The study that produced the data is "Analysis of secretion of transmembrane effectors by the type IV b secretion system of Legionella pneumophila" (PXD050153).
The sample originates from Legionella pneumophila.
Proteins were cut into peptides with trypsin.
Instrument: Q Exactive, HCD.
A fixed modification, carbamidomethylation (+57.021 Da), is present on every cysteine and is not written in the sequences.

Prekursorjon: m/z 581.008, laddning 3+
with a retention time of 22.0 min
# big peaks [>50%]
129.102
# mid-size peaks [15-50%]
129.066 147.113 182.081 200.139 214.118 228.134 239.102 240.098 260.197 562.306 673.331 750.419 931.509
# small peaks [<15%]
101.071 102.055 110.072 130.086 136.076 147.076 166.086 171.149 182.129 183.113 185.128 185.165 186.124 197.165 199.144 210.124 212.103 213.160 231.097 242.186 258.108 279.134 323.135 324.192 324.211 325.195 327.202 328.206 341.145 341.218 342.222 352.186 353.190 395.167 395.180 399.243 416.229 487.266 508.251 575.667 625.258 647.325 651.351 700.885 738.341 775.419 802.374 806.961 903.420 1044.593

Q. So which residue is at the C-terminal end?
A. Lysine (K).

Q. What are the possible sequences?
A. KIVVEQLGVKEEELK
Certainty: 0.99

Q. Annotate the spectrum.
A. 129.102 is y(1)-H2O, 750.419 is y(13)++, 931.509 is y(8), 260.197 is y(2), 147.113 is y(1), 700.885 is y(12)++, 775.419 is y(6), 102.055 is immonium E, 806.961 is y(14)++, 1044.593 is y(9), 651.351 is y(11)++, 242.186 is b(2), 130.086 is y(1)-NH3, 101.071 is immonium Q, 647.325 is y(5)

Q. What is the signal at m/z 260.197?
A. Ion y(2) is the peak at m/z 260.197: the last 2 residues (LK), charge 1+.